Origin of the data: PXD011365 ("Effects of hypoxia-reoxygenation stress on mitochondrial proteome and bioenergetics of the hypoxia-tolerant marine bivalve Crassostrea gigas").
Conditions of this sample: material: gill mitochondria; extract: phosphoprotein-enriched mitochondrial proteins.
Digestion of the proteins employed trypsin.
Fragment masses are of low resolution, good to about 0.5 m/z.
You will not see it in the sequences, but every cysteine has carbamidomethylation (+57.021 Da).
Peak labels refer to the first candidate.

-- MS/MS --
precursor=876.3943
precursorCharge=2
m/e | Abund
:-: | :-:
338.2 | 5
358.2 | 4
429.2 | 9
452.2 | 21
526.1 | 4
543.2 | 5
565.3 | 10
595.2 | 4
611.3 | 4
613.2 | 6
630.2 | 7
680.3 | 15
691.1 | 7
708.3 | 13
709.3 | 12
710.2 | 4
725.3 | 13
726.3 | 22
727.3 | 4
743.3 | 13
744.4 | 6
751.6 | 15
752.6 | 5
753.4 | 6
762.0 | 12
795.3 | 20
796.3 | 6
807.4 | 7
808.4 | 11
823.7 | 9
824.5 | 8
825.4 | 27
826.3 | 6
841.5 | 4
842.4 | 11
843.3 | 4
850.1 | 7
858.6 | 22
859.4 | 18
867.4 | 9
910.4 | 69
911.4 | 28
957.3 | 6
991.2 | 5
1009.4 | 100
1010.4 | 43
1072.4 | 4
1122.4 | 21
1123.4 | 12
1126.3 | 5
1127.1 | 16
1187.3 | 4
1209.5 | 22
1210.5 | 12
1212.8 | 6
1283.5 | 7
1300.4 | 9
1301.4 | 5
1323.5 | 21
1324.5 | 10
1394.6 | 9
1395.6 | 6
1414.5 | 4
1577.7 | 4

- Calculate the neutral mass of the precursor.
  1750.774 Da, which is the difference m/z − 1.00728 multiplied by 2.

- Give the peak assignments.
  338.2,y2
452.2,y3
565.3,y4
680.3,y5
795.3,y6
910.4,y7
1009.4,y8
1122.4,y9
1209.5,y10
1323.5,y11
1394.6,y12
762.0,y13^2+
358.2,b3
429.2,b4
543.2,b5
630.2,b6
743.3,b7
842.4,b8
957.3,b9
1072.4,b10
1300.4,b12
1414.5,b13
1577.7,b14
526.1,b5-NH3
613.2,b6-NH3
725.3,b7-H2O
726.3,b7-NH3
825.4,b8-NH3
1283.5,b12-NH3
867.4,prec-H2O^2+
727.3,b7-NH3 M+1
744.4,b7 M+1
796.3,y6 M+1
826.3,b8-NH3 M+1
843.3,b8 M+1
911.4,y7 M+1
1010.4,y8 M+1
1123.4,y9 M+1
1210.5,y10 M+1
1301.4,b12 M+1
1324.5,y11 M+1
1395.6,y12 M+1

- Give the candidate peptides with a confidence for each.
  DNQANSIVDDDINYR (99%)

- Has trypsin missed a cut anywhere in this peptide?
  None.

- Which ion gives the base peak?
  The peak at m/z 1009.4 belongs to y8, i.e. the last 8 residues (VDDDINYR), charge 1+.

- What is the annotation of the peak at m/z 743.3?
  m/z 743.3 is identified as b7, representing the first 7 residues (DNQANSI), charge 1+.